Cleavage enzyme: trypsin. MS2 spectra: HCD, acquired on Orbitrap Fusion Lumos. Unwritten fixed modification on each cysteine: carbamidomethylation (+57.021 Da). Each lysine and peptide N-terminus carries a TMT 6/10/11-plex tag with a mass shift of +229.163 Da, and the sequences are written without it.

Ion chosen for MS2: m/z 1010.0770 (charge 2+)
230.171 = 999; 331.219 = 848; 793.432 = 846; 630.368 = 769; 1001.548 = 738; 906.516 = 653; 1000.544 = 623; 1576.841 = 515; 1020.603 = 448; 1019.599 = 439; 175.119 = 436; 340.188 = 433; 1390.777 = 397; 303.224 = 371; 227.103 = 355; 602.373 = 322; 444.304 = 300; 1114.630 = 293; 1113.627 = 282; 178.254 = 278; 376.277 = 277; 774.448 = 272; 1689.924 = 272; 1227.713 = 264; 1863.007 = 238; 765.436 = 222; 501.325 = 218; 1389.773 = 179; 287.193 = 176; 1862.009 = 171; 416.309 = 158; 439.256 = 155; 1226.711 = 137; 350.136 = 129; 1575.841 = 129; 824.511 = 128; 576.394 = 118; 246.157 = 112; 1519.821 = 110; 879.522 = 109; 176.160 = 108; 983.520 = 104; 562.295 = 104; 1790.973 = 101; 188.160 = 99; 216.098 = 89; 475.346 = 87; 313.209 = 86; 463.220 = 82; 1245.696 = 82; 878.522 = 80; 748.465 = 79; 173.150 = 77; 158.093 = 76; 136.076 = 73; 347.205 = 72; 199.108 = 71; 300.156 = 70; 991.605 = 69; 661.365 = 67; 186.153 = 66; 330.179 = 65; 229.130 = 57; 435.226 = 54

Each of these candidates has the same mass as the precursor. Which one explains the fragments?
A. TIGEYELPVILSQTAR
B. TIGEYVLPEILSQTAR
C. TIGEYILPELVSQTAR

C, which is TIGEYILPELVSQTAR. Matched b and y ion counts: 12 for A, 12 for B and 19 for C.

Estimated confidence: 99%
Labelled peaks: 136.076: immonium Y, 158.093: y1-NH3, 175.119: y1, 199.108: int(PE-CO), 216.098: int(SQ), 227.103: int(PE), 229.130: y2-NH3, 230.171: cleaved tag, 246.157: y2, 300.156: int(IGE), 303.224: a1, 330.179: y3-NH3, 331.219: b1, 340.188: int(LPE), 347.205: y3, 350.136: int(GEY), 416.309: a2, 439.256: int(PELV), 444.304: b2, 463.220: int(IGEY), 501.325: b3, 562.295: y5, 602.373: a4, 630.368: b4, 661.365: y6, 765.436: a5, 774.448: y7, 793.432: b5, 878.522: a6, 906.516: b6, 983.520: y9-NH3, 991.605: a7, 1000.544: y9, 1001.548: y9 13C, 1019.599: b7, 1020.603: b7 13C, 1113.627: y10, 1114.630: y10 13C, 1226.711: y11, 1245.696: b9, 1389.773: y12, 1575.841: y14